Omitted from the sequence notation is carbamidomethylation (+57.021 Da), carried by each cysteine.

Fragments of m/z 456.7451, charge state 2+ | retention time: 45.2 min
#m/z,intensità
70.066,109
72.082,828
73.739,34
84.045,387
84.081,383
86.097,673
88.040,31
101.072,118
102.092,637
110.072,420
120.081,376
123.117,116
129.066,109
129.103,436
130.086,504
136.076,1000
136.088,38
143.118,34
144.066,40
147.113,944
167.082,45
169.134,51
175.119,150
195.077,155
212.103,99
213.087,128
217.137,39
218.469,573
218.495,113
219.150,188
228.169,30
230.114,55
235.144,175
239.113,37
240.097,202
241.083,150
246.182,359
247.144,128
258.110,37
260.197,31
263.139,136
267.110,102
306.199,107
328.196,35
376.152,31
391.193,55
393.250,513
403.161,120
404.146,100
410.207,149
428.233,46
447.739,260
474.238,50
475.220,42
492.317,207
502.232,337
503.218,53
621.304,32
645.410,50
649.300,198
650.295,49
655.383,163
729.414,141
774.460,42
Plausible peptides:
1. QEYVFVK (prob. 99%)
Chemical formula: C44H65N9O12 | Bond coverage: 5 of 6 | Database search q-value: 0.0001 | Protein: GH25158p (Dmel\CG5399, Q9VF46) | Species: Drosophila melanogaster | Neutral mass: 911.476 Da
Peaks accounted for: 147.11 [y1] | 246.18 [y2] | 393.25 [y3] | 492.32 [y4] | 655.38 [y5] | 328.20 [y5^2+] | 258.11 [b2] | 129.10 [y1-H2O] | 130.09 [y1-NH3] | 228.17 [y2-H2O] | 240.10 [b2-H2O] | 241.08 [b2-NH3] | 403.16 [b3-H2O] | 404.15 [b3-NH3] | 502.23 [b4-H2O] | 503.22 [b4-NH3] | 649.30 [b5-H2O] | 101.07 [a1] | 230.11 [a2] | 447.74 [parent-H2O^2+] | 219.15 [int VF-CO] | 235.14 [int YV-CO] | 247.14 [int VF] | 263.14 [int YV] | 410.21 [int YVF] | 72.08 [V immonium] | 84.05 [E-H2O immonium] | 84.08 [K-NH3 immonium] | 120.08 [F immonium] | 136.08 [Y immonium]

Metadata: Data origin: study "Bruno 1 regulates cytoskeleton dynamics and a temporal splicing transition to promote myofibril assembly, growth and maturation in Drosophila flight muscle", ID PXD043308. The sample was prepared from Drosophila melanogaster. Conditions of this sample: material: flight muscle. The digestion used trypsin. Data were collected with HCD fragmentation on Q Exactive HF.